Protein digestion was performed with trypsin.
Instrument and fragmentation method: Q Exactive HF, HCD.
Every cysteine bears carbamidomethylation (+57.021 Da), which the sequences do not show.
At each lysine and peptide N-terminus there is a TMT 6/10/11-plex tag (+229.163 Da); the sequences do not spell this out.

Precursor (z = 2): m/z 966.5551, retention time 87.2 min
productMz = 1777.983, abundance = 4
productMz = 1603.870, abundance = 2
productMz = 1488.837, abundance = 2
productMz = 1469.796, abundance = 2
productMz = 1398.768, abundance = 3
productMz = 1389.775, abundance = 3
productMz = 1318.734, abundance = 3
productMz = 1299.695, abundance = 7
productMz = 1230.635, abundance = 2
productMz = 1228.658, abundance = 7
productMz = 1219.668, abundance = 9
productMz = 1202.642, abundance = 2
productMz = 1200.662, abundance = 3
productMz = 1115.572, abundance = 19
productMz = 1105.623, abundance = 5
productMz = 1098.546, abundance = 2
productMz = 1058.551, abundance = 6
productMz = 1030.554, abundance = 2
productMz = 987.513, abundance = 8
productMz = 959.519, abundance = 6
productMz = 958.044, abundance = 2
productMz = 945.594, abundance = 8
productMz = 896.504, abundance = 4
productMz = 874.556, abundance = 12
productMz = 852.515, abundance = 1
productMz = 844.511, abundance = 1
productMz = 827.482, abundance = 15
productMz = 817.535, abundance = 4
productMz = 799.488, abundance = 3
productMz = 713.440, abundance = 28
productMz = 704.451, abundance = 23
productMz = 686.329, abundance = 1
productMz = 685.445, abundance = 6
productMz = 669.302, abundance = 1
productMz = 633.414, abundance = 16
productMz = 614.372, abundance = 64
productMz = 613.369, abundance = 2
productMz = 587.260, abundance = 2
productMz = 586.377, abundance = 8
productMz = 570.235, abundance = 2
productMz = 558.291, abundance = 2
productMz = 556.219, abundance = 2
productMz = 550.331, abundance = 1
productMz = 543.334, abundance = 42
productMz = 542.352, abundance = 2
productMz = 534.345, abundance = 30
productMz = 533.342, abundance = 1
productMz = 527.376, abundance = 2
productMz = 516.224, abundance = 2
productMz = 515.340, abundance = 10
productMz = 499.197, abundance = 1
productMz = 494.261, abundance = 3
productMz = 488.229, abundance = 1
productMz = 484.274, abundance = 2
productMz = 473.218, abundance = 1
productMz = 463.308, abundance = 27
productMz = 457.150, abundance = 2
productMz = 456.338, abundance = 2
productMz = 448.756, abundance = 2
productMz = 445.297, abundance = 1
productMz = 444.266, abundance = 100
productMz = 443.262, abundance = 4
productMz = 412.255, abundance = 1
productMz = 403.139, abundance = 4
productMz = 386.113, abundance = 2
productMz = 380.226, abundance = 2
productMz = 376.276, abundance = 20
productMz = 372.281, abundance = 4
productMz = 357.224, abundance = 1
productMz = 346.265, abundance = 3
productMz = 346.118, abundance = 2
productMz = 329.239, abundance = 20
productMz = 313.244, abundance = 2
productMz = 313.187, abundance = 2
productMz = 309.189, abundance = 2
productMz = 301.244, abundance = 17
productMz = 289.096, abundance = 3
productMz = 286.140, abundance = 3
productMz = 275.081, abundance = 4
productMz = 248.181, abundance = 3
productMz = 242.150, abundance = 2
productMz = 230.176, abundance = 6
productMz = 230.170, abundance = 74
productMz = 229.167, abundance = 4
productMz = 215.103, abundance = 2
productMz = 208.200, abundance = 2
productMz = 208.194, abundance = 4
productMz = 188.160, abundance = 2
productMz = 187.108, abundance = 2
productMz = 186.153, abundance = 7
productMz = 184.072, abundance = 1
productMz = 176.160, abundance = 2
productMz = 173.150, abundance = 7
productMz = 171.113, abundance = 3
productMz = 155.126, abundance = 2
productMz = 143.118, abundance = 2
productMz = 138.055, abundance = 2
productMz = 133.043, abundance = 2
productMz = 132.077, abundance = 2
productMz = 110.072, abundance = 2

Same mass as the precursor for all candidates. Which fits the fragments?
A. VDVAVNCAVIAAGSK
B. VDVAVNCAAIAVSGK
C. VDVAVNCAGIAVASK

The answer is C. Matched b and y ions: 19 for A, 17 for B and 27 for C.

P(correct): 0.99
Fragment assignments: 133.043 -> immonium C(cam); 143.118 -> int(VA-28); 171.113 -> int(VA); 187.108 -> int(DV-28); 215.103 -> int(DV); 230.170 -> cleaved tag; 242.150 -> int(AGI); 275.081 -> int(NC); 286.140 -> int(DVA); 289.096 -> int(CAG); 301.244 -> a1; 313.187 -> int(AGIA); 329.239 -> b1; 346.118 -> int(NCA); 376.276 -> y1; 403.139 -> int(NCAG); 444.266 -> b2; 445.297 -> y2-18; 463.308 -> y2; 515.340 -> a3; 534.345 -> y3; 543.334 -> b3; 586.377 -> a4; 614.372 -> b4; 633.414 -> y4; 685.445 -> a5; 704.451 -> y5; 713.440 -> b5; 799.488 -> a6; 817.535 -> y6; 827.482 -> b6; 874.556 -> y7; 945.594 -> y8; 958.044 -> precursor-17^2; 959.519 -> a7; 987.513 -> b7; 1030.554 -> a8; 1058.551 -> b8; 1098.546 -> b9-17; 1105.623 -> y9; 1115.572 -> b9; 1200.662 -> a10; 1202.642 -> y10-17; 1219.668 -> y10; 1228.658 -> b10; 1299.695 -> b11; 1318.734 -> y11; 1389.775 -> y12; 1398.768 -> b12; 1469.796 -> b13; 1488.837 -> y13; 1603.870 -> y14